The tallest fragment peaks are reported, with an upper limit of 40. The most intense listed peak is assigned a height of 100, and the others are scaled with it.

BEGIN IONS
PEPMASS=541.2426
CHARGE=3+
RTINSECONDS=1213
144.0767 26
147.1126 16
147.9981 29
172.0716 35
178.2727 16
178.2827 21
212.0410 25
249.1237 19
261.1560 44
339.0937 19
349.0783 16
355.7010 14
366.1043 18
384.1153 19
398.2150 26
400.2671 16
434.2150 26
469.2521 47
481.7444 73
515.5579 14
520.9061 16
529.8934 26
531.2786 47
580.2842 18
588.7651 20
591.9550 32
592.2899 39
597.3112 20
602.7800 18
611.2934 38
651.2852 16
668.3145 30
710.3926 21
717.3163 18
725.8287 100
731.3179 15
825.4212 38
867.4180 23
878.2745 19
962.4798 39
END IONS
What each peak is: [(147.1126, "y1"), (261.1560, "y2"), (398.2150, "y3"), (469.2521, "y4"), (597.3112, "y5"), (710.3926, "y6"), (355.7010, "y6²⁺"), (825.4212, "y7"), (962.4798, "y8"), (481.7444, "y8²⁺"), (531.2786, "y9²⁺"), (611.2934, "y10²⁺"), (668.3145, "y11²⁺"), (725.8287, "y12²⁺"), (172.0716, "b1"), (580.2842, "y5-NH3"), (602.7800, "y10-NH3²⁺"), (717.3163, "y12-NH3²⁺"), (384.1153, "b3-NH3"), (144.0767, "a1")]
Candidates:
1. (+43.01)-QDNC(+57.02)VHDLQAHNK: 80%

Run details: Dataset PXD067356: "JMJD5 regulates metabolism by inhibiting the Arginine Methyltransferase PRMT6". The study's record names Homo sapiens and Mus musculus. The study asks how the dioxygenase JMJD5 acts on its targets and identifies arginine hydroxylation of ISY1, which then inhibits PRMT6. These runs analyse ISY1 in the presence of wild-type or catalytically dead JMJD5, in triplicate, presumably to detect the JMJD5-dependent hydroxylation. Protein digestion was performed with trypsin. Instrument: Orbitrap Fusion Lumos; fragmentation: HCD.